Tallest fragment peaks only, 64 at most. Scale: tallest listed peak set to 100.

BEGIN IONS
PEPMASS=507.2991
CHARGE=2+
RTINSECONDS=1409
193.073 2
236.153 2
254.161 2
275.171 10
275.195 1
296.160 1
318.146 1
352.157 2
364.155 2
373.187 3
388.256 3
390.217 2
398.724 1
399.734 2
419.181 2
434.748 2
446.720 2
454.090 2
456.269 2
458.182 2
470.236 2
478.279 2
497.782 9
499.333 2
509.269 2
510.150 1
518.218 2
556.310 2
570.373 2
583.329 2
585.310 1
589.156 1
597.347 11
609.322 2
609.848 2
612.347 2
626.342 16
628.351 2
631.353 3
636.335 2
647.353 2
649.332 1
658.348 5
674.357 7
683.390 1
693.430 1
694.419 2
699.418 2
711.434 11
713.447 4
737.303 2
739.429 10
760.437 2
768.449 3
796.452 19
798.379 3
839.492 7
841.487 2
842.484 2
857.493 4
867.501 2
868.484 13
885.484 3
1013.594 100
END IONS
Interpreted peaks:
mz,ion
236.153,b_2-H2O+
254.161,b_2+
275.171,y_3+
388.256,y_4+
390.217,b_8-NH3++
398.724,b_8++
583.329,PLMGAI internal
609.322,b_6-NH3+
626.342,b_6+
647.353,y_7+
711.434,a_7+
739.429,b_7+
760.437,y_8+
796.452,b_8+
857.493,y_9+
1013.594,parent+
Potential peptides: {"RPLMGAIGAK": "99%"}
PTMs: none
Molecular formula: C44H80N14O11S
Mass error: -1.5 ppm
Share of listed intensity explained: 59%
Backbone bonds with an ion: 6 of 9
Species: Caulobacter vibrioides
Measured neutral mass: 1012.584 Da

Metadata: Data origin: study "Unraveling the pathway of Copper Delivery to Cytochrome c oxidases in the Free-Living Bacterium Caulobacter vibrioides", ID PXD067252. In terms of species, the sample is from Caulobacter vibrioides NA1000. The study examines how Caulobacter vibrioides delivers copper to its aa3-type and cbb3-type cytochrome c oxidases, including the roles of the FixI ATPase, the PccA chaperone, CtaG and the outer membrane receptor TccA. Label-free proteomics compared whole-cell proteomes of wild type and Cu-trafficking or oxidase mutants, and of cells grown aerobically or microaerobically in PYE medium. For digestion, trypsin was used. Run on timsTOF Pro.